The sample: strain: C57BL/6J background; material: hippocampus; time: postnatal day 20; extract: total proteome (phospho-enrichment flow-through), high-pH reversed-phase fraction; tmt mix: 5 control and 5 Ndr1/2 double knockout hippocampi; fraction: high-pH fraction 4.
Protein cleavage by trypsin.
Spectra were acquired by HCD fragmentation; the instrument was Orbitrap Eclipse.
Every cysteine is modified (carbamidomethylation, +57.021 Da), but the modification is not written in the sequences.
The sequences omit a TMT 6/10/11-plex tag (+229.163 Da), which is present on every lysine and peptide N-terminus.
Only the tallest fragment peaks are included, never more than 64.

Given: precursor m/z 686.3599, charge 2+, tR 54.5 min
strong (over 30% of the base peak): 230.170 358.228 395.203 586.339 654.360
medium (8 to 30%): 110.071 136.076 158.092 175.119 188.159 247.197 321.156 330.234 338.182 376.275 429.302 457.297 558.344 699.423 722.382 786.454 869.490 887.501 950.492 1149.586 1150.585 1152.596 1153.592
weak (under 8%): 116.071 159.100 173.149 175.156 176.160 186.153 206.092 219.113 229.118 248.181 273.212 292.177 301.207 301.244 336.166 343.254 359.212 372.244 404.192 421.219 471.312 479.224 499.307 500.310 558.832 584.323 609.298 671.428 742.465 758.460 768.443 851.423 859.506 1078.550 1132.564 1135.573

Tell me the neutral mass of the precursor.
1370.705 Da [(m/z − 1.00728) × 2].

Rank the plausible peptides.
QVELSTM(ox)YR 99%

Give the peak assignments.
136.08 = imm(Y), 158.09 = y1-NH3, 175.12 = y1, 230.17 = intact tag, 321.16 = y2-NH3, 330.23 = a1, 338.18 = y2, 358.23 = b1, 421.22 = y3-CH4SO, 429.30 = a2, 457.30 = b2, 558.34 = a3, 586.34 = b3, 609.30 = y5-CH4SO, 654.36 = p-CH4SO²⁺, 671.43 = a4, 699.42 = b4, 722.38 = y6-CH4SO, 758.46 = a5, 768.44 = b5-H2O, 786.45 = b5, 851.42 = y7-CH4SO, 859.51 = a6, 869.49 = b6-H2O, 887.50 = b6, 950.49 = y8-CH4SO

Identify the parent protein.
Glutamate receptor ionotropic, NMDA 1 (Grin1, P35438), residues 696 to 704.

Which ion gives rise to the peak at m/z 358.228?
The ion b1 accounts for m/z 358.228: the first residue (Q), charge 1+.

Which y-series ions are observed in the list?
y1 and y2.

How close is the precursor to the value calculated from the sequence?
Error in ppm: -1.1 (calculated m/z 686.3606).